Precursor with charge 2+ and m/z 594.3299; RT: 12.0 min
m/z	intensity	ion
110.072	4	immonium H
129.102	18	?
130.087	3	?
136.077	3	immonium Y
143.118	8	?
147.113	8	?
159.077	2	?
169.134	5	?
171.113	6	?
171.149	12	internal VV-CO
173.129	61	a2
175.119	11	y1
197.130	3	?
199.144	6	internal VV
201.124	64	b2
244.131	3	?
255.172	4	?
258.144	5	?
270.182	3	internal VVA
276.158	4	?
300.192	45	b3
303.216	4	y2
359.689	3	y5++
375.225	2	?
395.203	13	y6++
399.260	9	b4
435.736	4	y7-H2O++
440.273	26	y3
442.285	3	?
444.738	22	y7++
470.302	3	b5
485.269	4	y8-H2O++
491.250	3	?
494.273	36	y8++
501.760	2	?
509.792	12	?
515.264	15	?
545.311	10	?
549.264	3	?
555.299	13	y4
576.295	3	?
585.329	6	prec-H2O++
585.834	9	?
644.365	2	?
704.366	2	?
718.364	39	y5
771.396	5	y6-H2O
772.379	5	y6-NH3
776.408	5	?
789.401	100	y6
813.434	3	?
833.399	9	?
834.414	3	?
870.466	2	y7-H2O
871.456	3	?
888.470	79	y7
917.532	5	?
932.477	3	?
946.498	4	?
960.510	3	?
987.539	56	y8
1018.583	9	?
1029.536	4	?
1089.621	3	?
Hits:
1. SIVVAYDHKR: high, 99%
Formula: C53H86N16O15; Calculated monoisotopic mass: 1186.6459 Da; Error: -0.5 ppm; Share of listed intensity explained: 77%; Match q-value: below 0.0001; Protein: Cytochrome c oxidase accessory protein CcoG (Celly_2053, F0REA0); Position in protein: 235-244; Species: Cellulophaga lytica; Measured neutral mass: 1186.645 Da; Residues whose order the peaks leave open: S1-I2
Probable second peptide in the scan: VATSDKIVVEK [z=2] - y1 147.113, b2 171.113, y2 276.158, y3 375.225, y8 917.532, y9 1018.583, y10 1089.621

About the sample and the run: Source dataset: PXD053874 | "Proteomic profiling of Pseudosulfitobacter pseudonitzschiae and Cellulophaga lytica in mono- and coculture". The study covers Cellulophaga lytica and Pseudosulfitobacter pseudonitzschiae. Experimental condition: material: cells from agar colonies; medium: RMAR agar (1.2% agar). Cleavage enzyme: trypsin. Mass spectrometer Orbitrap Exploris 480, fragmentation HCD.